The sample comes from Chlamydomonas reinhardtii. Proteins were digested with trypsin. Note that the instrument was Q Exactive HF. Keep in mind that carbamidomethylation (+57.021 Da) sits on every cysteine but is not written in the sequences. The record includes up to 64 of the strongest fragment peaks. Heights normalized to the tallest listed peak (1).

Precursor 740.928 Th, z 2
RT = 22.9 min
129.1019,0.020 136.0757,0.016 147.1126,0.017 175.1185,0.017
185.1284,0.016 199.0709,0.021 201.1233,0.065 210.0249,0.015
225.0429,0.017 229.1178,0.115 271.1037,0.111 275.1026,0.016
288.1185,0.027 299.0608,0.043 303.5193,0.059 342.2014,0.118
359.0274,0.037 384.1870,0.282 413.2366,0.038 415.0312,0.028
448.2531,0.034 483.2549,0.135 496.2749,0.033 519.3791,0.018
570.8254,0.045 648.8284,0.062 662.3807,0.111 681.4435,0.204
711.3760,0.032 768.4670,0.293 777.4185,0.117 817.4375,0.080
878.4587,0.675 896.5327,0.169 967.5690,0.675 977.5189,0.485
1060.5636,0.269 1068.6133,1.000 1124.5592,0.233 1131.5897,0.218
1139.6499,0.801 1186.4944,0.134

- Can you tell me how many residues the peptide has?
  Its length is 14 residues.

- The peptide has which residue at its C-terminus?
  K = lysine.

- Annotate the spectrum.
  129.1019: y1-H2O; 147.1126: y1; 185.1284: internal-LA; 201.1233: a2; 229.1178: b2; 342.2014: b3; 384.1870: internal-AQSP; 413.2366: b4; 496.2749: b5-H2O; 681.4435: y6; 768.4670: y7; 896.5327: y8; 967.5690: y9; 1068.6133: y10; 1139.6499: y11

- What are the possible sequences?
  DLLATAQSPRPALK
Estimated confidence: confident, 99%
Alternative assignments: -

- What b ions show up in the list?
  b2, b3 and b4.

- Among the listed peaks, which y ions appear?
  y1, y6, y7, y8, y9, y10 and y11.